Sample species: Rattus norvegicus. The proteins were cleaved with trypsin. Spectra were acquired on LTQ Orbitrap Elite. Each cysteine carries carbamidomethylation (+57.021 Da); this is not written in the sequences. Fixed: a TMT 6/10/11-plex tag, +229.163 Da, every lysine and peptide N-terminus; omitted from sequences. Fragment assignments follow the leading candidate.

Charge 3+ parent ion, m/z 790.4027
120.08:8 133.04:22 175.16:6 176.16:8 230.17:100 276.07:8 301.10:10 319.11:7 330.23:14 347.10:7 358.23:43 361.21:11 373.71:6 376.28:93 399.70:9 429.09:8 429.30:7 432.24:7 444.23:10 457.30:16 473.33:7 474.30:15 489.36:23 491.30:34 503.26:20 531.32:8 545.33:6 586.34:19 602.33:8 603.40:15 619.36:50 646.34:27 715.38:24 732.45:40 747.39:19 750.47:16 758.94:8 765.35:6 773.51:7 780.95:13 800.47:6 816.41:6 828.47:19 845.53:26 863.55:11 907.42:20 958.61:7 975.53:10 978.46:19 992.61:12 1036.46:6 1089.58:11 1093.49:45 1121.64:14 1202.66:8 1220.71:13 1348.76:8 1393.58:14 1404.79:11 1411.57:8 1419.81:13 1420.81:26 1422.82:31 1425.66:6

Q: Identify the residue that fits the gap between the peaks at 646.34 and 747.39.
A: The spacing of 101.05 matches threonine (T), whose residue mass is 101.05.

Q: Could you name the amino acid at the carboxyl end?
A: Residue: lysine (K).

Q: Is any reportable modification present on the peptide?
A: None to report.

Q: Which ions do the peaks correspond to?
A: 230.17 is intact tag, 376.28 is y1, 619.36 is y3, 1093.49 is b8, 732.45 is y4, 491.30 is y2, 646.34 is b4, 845.53 is y5, 133.04 is Imm-C(cam), 907.42 is b6, 978.46 is b7, 747.39 is b5, 474.30 is b2, 1393.58 is b11-H2O, 361.21 is b1, 301.10 is int CGT-H2O, 1411.57 is b11, 531.32 is b3, 602.33 is y3-NH3, 319.11 is int CGT, 958.61 is y6, 347.10 is int CAD

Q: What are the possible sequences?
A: MLGDTCADCGTILLQDK - very high, 99%

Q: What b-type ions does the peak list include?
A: b1, b2, b3, b4, b5, b6, b7, b8 and b11.

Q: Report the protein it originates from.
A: Mammary tumor virus receptor 2, isoform CRA_a (Znrd2, A6HZ96), residues 48 to 64.

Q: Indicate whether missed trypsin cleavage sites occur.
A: It has none.

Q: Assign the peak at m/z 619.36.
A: The identity of the m/z 619.36 peak is y3: the last 3 residues (QDK), charge 1+.